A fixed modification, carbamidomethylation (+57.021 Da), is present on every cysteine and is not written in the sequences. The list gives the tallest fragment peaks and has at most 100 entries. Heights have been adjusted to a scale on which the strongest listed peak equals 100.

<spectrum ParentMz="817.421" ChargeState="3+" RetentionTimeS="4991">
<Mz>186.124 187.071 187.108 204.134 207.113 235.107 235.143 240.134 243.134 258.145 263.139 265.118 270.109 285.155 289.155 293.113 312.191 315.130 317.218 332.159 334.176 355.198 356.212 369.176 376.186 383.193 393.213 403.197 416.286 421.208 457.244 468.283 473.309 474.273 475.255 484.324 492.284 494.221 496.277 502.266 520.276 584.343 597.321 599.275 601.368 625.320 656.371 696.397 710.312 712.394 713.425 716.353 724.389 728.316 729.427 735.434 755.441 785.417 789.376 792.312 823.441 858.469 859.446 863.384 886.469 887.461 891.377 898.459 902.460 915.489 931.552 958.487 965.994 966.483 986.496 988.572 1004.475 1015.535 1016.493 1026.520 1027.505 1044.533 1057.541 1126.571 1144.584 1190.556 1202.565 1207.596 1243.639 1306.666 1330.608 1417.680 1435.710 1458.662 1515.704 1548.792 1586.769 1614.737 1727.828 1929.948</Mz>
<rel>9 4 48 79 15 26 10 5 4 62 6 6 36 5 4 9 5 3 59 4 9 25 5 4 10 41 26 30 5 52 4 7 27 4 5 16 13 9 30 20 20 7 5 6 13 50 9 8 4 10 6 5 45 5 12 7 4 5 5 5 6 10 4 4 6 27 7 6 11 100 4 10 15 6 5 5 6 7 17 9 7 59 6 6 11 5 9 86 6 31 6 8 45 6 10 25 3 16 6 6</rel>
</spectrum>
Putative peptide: SVAYVPGDIIEVYEGEQQGVIGK
Confidence: firm, 99%
Elemental formula: C110H172N26O37; Monoisotopic mass: 2449.2377 Da; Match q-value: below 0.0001; Source protein: Transcription elongation factor SPT5 (SMACR_07456, A0A8S8ZBN5); Protein's organism: Sordaria macrospora; Residues whose order the peaks leave open: S1-V2, P6-D8, G22-K23
Assignments:
204.134,y2
317.218,y3
416.286,y4
473.309,y5
601.368,y6
729.427,y7
858.469,y8
915.489,y9
1044.533,y10
1207.596,y11
1306.666,y12
1435.710,y13
1548.792,y14
965.994,y18^2
187.108,b2
258.145,b3
421.208,b4
520.276,b5
789.376,b8
902.460,b9
1144.584,b11
186.124,y2-H2O
584.343,y6-NH3
712.394,y7-NH3
898.459,y9-NH3
1026.520,y10-H2O
1027.505,y10-NH3
240.134,b3-H2O
403.197,b4-H2O
502.266,b5-H2O
1126.571,b11-H2O
393.213,a4
492.284,a5
187.071,int. EG
207.113,int. AY-CO
235.107,int. AY
235.143,int. YV-CO
243.134,int. IE
263.139,int. YV
265.118,int. YE-CO
270.109,int. PGD
285.155,int. QGV
293.113,int. YE
315.130,int. GEQ
334.176,int. VAY
369.176,int. VPGD
383.193,int. PGDI
496.277,int. PGDII
625.320,int. PGDIIE

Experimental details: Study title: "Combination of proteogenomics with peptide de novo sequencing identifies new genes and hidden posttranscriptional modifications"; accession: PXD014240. In terms of species, the sample is from Sordaria macrospora. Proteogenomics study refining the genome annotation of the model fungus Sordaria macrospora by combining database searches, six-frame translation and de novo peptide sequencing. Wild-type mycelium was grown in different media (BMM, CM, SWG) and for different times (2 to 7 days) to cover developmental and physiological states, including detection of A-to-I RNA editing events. The sample: strain: R19027 (wild type); genotype: wild type; genome: PRJNA391581; material: mycelium; time: 7 days; medium: BMM liquid medium; method: trypsin digestion, pH 8. Proteins were cut into peptides with trypsin.